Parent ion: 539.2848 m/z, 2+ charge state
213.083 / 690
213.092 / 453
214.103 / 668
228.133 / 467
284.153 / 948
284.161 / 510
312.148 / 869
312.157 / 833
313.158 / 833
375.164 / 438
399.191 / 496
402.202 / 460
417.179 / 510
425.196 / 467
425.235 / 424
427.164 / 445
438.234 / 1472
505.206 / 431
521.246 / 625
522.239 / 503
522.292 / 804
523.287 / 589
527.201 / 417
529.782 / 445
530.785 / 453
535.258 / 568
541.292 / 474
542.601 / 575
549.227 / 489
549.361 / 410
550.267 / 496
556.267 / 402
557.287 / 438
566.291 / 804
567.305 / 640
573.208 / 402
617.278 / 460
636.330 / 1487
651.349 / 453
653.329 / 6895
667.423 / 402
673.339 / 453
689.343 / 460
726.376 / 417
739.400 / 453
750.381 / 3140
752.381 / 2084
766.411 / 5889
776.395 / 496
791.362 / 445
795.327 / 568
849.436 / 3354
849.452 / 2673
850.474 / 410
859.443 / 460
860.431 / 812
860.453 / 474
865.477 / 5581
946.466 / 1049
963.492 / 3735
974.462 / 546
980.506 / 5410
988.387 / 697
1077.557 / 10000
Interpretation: PDVLSQAGYK (99%)
Chemical formula: C48H76N12O16 | Precursor error: +4.5 ppm | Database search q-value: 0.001 | Source protein: Phosphomannomutase (SAMN05444388_10393, A0A1M5KJH4) | Position in protein: 244-253 | Stretches of unproven order: A7-K10
Fragment annotation:
- prec, 1077.557
- y6, 653.329
- y7, 766.411
- y8, 865.477
- y9, 980.506
- y9-NH3, 963.492
- b8-H2O, 750.381
- y4, 438.234
- b3, 312.157
- y5, 566.291
- b2, 213.083
- a3, 284.161
- b4, 425.235

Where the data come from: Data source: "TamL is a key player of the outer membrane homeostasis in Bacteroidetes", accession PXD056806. Source organism: Flavobacterium johnsoniae. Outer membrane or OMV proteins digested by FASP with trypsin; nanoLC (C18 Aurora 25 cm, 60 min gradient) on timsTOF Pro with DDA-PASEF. The sample: medium: CYE medium. Proteolysis: trypsin. Note that the instrument was timsTOF Pro.